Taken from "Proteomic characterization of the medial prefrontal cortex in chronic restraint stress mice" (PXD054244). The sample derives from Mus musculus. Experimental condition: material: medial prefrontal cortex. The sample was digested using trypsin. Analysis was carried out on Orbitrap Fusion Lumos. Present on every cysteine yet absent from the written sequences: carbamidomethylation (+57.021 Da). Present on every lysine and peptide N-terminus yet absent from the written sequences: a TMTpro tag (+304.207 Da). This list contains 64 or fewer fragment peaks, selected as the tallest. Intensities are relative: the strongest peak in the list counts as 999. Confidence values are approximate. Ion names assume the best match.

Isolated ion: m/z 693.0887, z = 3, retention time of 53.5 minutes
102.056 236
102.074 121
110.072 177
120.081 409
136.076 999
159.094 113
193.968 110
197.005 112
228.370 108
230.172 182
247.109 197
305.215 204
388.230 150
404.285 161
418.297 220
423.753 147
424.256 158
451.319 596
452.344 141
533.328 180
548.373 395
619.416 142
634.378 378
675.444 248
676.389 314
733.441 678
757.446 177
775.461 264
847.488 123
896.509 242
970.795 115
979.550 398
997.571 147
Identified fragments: y1 at 451.319, y2 at 548.373, b1 at 418.297, b3 at 676.389, b4 at 775.461, b4-H2O at 757.446, imm E at 102.056, intact tag at 305.215
Proposed peptides: {"LEEVAEGAVTILPK": 0.90}
Elemental formula: C82[13C]14H163N17[15N]4O28; Precursor mass error: +5.5 ppm; Backbone bonds with an ion: 5 of 13; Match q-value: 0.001; Protein's organism: Mus musculus; Neutral mass: 2076.244 Da; Order not shown by the fragments: A5-L12